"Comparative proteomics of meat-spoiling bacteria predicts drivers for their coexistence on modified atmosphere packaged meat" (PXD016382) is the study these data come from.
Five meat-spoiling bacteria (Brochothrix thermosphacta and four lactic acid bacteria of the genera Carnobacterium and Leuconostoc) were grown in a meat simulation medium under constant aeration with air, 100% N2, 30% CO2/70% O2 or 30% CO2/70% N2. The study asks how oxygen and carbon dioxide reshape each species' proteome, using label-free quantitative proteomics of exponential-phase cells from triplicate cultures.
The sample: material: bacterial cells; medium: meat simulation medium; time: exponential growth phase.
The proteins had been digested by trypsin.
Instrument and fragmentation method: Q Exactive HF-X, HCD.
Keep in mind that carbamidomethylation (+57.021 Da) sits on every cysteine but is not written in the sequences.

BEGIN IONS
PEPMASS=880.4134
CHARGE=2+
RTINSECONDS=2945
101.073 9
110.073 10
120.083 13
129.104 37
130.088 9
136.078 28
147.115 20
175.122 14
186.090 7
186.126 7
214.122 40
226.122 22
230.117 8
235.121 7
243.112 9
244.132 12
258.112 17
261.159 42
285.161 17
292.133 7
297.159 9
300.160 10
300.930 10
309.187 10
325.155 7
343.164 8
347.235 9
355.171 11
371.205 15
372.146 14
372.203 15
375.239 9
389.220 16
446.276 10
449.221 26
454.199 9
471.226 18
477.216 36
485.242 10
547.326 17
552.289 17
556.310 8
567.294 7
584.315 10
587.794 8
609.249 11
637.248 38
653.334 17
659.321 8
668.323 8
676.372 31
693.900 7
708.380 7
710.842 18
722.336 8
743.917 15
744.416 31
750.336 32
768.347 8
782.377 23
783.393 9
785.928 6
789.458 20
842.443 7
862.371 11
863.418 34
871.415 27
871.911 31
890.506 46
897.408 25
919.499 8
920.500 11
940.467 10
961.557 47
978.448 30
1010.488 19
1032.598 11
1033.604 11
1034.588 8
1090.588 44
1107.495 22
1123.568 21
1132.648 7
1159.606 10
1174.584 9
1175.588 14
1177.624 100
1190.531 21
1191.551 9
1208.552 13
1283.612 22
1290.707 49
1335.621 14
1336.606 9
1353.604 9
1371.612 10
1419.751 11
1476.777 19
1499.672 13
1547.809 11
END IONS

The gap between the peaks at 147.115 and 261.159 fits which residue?
Measured gap 114.044 versus residue mass 114.043: a match to asparagine (N).

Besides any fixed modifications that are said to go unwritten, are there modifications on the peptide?
Yes, modified as follows: cyclisation to pyroglutamate on the N-terminus.

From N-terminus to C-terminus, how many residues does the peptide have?
Length: 14 residues.

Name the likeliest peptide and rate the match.
[Gln->pyro-Glu]-QLDHCLLDETYQNK
P(correct): 99%
Not ruled out: nothing close

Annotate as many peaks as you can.
147.115	y1
261.159	y2
389.220	y3
552.289	y4
653.334	y5
782.377	y6
897.408	y7
1010.488	y8
1123.568	y9
1283.612	y10
710.842	y11^2+
768.347	y12^2+
477.216	b4
637.248	b5
750.336	b6
863.418	b7
978.448	b8
1107.495	b9
1208.552	b10
1371.612	b11
1499.672	b12
129.104	y1-H2O
130.088	y1-NH3
244.132	y2-NH3
1190.531	b10-H2O
1353.604	b11-H2O
449.221	a4
722.336	a6
871.415	prec-H2O^2+
871.911	prec-NH3^2+
101.073	Imm-Q
110.073	Imm-H
136.078	Imm-Y

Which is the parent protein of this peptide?
UDP-N-acetylglucosamine--N-acetylmuramyl-(pentapeptide) pyrophosphoryl-undecaprenol N-acetylglucosamine transferase (murG, A0A1D2JR26, Brochothrix thermosphacta), residues 324 to 337.